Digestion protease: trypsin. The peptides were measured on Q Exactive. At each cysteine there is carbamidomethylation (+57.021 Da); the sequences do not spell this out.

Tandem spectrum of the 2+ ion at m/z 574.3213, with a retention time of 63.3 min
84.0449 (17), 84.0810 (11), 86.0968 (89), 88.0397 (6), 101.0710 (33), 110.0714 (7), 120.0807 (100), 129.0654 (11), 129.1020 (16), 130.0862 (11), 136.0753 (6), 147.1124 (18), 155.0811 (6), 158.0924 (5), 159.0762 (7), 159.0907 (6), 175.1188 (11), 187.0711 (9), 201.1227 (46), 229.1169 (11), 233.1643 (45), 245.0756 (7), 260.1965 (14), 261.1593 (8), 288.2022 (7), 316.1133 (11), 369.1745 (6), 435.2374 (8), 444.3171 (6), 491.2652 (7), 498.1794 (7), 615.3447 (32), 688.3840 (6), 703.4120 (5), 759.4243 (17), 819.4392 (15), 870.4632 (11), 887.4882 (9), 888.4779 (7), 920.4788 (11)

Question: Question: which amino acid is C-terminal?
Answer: Residue: lysine (K).

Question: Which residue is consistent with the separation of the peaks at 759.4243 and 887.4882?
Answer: Observed 128.0639, residue mass 128.0586, matched to glutamine (Q).

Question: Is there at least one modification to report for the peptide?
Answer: None to report.

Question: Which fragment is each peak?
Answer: 120.0807 (immonium F), 86.0968 (immonium L/I), 233.1643 (a2), 101.0710 (immonium Q), 147.1124 (y1), 759.4243 (y7), 84.0449 (immonium E-H2O), 129.1020 (y1-H2O), 260.1965 (y2), 130.0862 (y1-NH3), 84.0810 (immonium K-NH3), 316.1133 (int ADE), 870.4632 (y8-NH3), 887.4882 (y8), 187.0711 (int AD), 261.1593 (b2), 435.2374 (y8-H2O++), 245.0756 (int DE), 159.0762 (int AD-CO), 444.3171 (y4), 688.3840 (y6), 88.0397 (immonium D)

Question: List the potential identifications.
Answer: LFQADEALLK, 0.99

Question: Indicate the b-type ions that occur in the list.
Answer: b2.

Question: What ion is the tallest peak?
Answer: The signal at m/z 120.0807 is annotated immonium F: the immonium ion of phenylalanine.

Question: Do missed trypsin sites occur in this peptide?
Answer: No site was missed.